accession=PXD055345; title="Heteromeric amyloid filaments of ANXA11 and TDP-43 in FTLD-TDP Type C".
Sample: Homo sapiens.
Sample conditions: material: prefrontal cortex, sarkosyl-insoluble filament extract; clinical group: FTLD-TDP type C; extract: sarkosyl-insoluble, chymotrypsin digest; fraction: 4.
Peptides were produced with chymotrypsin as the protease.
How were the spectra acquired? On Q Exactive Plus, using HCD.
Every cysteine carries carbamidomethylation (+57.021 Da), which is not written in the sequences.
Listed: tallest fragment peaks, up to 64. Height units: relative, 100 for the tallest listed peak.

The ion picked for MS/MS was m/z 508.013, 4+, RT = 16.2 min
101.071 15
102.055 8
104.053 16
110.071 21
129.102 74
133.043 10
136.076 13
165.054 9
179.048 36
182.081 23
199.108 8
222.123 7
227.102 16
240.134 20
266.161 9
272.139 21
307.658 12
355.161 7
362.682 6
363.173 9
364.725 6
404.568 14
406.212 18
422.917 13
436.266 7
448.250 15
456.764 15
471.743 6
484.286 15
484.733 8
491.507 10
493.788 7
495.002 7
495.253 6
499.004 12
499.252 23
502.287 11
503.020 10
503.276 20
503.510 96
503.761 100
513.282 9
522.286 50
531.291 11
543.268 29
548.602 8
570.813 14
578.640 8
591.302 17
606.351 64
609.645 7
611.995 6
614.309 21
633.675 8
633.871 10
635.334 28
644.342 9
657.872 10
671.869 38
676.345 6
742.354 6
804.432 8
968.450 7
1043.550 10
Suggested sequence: EKKIRTSSMPEQAHKVC 0.99
Molecular formula: C84H145N27O27S2
Theoretical neutral mass: 2028.0245 Da
Cleavages seen: 8 of 16
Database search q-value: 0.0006
Source protein: Lon protease homolog 2, peroxisomal (LONP2, Q86WA8)
Species: Homo sapiens
Ion assignments: imm Q 101.071, a_1 102.055, imm M 104.053, imm H 110.071, imm C(cam) 133.043, y_1 179.048, internal PE-CO 199.108, internal PE 227.102, b_2-H2O 240.134, internal HK 266.161, y_4++ 272.139, y_5++ 307.658, internal PEQ 355.161, y_6-NH3++ 363.173, y_3 406.212, internal AHKV 436.266, b_8-H2O++ 456.764, y_8++ 484.733, precursor-H2O++++ 503.510, precursor-NH3++++ 503.761, b_9-H2O++ 522.286, b_9++ 531.291, y_4 543.268, y_14+++ 548.602, b_10-H2O++ 570.813, y_15+++ 591.302, y_5 614.309, b_11-H2O++ 635.334, b_11++ 644.342, y_6 742.354, y_8 968.450, b_9-H2O 1043.550